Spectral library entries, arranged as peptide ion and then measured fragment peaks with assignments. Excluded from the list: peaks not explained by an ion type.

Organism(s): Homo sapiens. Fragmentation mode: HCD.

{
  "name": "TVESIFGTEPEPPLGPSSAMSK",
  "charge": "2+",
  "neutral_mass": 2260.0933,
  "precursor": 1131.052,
  "mz": [1732.835,1731.821,1584.748,1527.728,1427.665,1426.673,1408.664,1297.645,1071.548,974.501,946.441,764.360,707.336,659.333,530.278,512.273,417.195,399.184,365.184,330.165,312.154,234.144,201.123,173.128],
  "height": [175,150,154,55,42,41,44,704,999,57,55,275,98,52,35,156,52,191,41,36,34,55,152,99],
  "ann": ["y17 13C","y17","y16","y15","y14 13C","y14","y14-H2O","y13","y11","y10","b9-H2O","y8","y7","b6-H2O","b5","b5-H2O","b4","b4-H2O","y3","b3","b3-H2O","y2","b2","a2"]
}
Conf.: 99%

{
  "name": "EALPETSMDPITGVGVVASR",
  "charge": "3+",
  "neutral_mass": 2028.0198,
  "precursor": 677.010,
  "mz": [1055.606,974.400,958.568,845.482,744.432,687.413,661.247,588.344,571.321,531.323,519.812,519.307,435.156,432.255,414.239,411.221,333.187,328.148,314.169,312.189,310.139,296.159,294.179,262.150,256.164,247.073,245.125,227.100,211.144,201.086,199.107,183.149,183.076,175.118,173.092,159.076,158.091,157.096,129.102],
  "height": [116,57,20,462,376,153,327,999,26,165,29,26,20,340,21,21,167,93,71,33,31,22,24,96,17,14,23,116,72,276,26,150,99,113,87,27,17,21,88],
  "ann": ["y11","b9","y10","y9","y8","y7","internal PETSMD","y6","y6-NH3","y5","y11-H2O++ 13C","y11-H2O++","internal TSMD","y4","y4-H2O","b4","y3","internal PET","b3","internal PIT","internal PET-H2O","b3-H2O","internal PIT-H2O","y2","internal VGV","internal MD","y2-NH3","internal PE","internal LP","b2","internal PE-CO","internal LP-CO","b2-H2O","y1","a2","internal TG","y1-NH3","internal GV","internal GV-CO"]
}
Conf.: 99%

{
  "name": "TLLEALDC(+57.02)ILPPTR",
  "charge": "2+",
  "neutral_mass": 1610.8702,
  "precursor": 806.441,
  "mz": [1284.655,1267.653,1266.660,1155.614,1084.581,1029.525,971.497,916.441,856.468,696.432,641.384,623.374,583.356,528.302,510.290,470.271,457.265,453.245,452.260,427.251,389.146,373.218,328.222,314.170,243.133,215.138,197.128,187.144,175.119],
  "height": [96,13,11,139,123,27,152,39,113,68,22,25,118,39,51,999,31,32,14,11,11,35,53,75,66,204,23,185,55],
  "ann": ["y11","y11-H2O 13C","y11-H2O","y10","y9","b9","y8","b8","y7","y6","b6","b6-H2O","y5","b5","b5-H2O","y4","b4","y4-NH3","y4-H2O","internal LLEA","internal LDC(+57.02)","y3","b3","internal LEA","internal LE","b2","b2-H2O","a2","y1"]
}
Conf.: 99%